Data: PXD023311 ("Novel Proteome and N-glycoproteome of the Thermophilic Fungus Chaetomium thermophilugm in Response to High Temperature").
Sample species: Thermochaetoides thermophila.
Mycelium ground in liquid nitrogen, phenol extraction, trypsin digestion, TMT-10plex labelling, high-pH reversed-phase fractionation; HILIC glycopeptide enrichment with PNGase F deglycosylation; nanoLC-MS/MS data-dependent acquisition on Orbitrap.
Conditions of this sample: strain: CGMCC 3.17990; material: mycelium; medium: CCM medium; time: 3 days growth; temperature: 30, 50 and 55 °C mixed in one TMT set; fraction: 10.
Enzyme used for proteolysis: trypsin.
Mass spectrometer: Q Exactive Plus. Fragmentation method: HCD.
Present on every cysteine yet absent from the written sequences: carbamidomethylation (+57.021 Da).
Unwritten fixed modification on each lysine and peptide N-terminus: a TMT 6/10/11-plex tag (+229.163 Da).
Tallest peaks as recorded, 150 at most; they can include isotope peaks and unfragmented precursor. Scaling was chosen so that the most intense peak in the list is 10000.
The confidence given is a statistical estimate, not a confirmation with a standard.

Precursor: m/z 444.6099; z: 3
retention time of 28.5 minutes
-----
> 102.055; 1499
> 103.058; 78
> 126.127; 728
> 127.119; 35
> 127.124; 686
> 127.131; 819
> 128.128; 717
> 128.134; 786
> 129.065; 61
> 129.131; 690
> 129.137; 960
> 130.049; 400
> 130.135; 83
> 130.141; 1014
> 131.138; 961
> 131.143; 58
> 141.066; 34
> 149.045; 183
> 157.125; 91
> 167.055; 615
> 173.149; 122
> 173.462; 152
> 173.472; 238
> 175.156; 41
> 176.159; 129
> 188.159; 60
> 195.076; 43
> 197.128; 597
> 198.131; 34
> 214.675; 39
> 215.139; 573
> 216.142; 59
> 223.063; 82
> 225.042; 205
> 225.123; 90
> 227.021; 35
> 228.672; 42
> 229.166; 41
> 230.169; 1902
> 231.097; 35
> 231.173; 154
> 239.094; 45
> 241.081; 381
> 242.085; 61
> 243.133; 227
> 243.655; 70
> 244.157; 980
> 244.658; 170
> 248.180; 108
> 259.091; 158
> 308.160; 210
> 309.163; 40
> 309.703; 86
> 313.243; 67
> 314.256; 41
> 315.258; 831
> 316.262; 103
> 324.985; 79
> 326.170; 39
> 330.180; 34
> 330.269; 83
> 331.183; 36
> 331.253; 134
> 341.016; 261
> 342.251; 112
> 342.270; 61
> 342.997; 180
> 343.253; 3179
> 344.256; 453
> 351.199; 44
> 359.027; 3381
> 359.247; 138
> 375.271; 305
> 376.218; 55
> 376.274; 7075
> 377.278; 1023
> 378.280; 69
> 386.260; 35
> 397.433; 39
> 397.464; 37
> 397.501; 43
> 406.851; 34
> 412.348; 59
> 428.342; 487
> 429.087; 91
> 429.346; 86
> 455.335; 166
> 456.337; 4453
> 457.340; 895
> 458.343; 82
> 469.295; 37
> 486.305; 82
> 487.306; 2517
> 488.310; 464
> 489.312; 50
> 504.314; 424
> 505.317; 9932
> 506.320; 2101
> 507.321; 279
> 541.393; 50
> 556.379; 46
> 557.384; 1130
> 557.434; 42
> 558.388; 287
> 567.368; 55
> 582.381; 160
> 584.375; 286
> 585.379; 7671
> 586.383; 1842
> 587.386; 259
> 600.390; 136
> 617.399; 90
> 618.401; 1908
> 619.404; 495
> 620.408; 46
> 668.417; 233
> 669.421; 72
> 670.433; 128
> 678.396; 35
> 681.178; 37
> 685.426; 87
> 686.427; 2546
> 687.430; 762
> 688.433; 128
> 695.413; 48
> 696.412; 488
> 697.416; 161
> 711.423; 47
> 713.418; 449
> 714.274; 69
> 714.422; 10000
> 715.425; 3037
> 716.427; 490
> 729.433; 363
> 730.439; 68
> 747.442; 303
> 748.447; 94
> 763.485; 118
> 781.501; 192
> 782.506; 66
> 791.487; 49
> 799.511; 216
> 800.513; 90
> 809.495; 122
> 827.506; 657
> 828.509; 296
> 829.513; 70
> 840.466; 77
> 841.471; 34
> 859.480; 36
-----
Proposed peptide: LLEELEK (uncertain, 60%); or ILEELEK (outside chance, 35%)
The I/L forms fit the peaks equally well.
Peak labels under the best match:
y1 376.27
y2 505.32
y3 618.40
y3^2 309.70
y4 747.44
b1 343.25
b2 456.34
b3 585.38
b4 714.42
b5 827.51
y1-NH3 359.25
y2-H2O 487.31
y2-H2O^2 244.16
y3-H2O 600.39
y4-H2O 729.43
b3-H2O 567.37
b4-H2O 696.41
b5-H2O 809.50
a1 315.26
a2 428.34
a3 557.38
a4 686.43
a5 799.51
internal LE-CO 215.14
internal LE-H2O 225.12
internal EE-CO 231.10
internal EE-H2O 241.08
internal LE 243.13
internal EE 259.09
immonium E 102.06
intact tag 230.17
reporter 126.13
reporter 127.12
reporter 127.12
reporter 127.13
reporter 128.13
reporter 128.13
reporter 129.13
reporter 129.14
reporter 130.14
reporter 130.14
reporter 131.14
reporter 131.14
immonium E+i 103.06
internal LE-CO+i 216.14
intact tag+i 231.17
internal EE-H2O+i 242.09
y2-H2O^2+i 244.66
a1+i 316.26
b1+i 344.26
y1+i 377.28
y1+2i 378.28
a2+i 429.35
b2+i 457.34
b2+2i 458.34
y2-H2O+i 488.31
y2-H2O+2i 489.31
y2+i 506.32
y2+2i 507.32
a3+i 558.39
b3+i 586.38
b3+2i 587.39
y3+i 619.40
y3+2i 620.41
a4+i 687.43
a4+2i 688.43
b4-H2O+i 697.42
b4+i 715.43
b4+2i 716.43
y4-H2O+i 730.44
y4+i 748.45
a5+i 800.51
b5+i 828.51
b5+2i 829.51